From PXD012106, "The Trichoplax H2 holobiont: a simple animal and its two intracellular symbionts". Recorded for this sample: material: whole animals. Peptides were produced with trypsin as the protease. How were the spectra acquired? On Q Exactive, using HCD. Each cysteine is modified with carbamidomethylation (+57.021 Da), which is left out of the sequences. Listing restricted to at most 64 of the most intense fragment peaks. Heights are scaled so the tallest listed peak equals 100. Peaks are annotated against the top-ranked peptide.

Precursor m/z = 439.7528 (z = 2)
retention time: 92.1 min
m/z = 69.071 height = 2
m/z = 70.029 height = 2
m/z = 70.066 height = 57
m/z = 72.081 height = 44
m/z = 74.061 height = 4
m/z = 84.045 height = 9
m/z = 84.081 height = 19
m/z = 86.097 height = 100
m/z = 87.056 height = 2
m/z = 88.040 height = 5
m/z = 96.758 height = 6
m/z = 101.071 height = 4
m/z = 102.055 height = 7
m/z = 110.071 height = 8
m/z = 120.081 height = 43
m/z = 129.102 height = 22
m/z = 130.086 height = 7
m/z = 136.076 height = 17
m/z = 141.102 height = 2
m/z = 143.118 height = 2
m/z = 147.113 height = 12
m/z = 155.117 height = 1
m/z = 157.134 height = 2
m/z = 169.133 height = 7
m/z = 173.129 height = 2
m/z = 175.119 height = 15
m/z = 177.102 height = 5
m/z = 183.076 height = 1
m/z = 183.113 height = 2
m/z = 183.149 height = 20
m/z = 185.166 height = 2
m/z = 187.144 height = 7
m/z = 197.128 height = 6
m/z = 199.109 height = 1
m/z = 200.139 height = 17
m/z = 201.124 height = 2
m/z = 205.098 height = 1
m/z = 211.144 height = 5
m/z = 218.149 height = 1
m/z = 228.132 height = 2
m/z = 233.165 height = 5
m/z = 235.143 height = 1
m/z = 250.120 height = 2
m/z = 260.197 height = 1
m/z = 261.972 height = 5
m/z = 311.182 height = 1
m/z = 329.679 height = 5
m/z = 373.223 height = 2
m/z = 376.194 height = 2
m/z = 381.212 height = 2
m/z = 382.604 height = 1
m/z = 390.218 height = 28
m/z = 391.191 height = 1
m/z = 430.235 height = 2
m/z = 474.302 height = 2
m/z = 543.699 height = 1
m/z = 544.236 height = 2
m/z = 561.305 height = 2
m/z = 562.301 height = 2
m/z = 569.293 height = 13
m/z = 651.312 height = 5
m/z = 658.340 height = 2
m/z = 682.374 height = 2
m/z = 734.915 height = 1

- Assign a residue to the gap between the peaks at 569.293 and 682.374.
  The residue mass of leucine or isoleucine (L/I) is 113.084, which matches the gap of 113.081.

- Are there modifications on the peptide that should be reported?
  No, there is none to report.

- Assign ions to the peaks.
  m/z 147.11: y1 +K
m/z 381.21: y3 +FS
m/z 569.29: y5 +ST
m/z 682.37: y6 +I
m/z 390.22: y7^2 +P
m/z 197.13: b2 +VP
m/z 129.10: y1-H2O
m/z 130.09: y1-NH3
m/z 169.13: a2
m/z 173.13: internal IS-CO
m/z 183.11: internal IS-H2O
m/z 183.15: internal PI-CO
m/z 201.12: internal IS
m/z 211.14: internal PI
m/z 70.07: Imm-P
m/z 72.08: Imm-V
m/z 74.06: Imm-T
m/z 84.08: Imm-K-NH3
m/z 86.10: Imm-L/I
m/z 120.08: Imm-F

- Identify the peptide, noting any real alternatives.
  VPISTFSK
Conf.: fairly high, 95%

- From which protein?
  AB hydrolase-1 domain-containing protein (TRIADDRAFT_60698, B3S949, Trichoplax adhaerens), residues 13 to 20.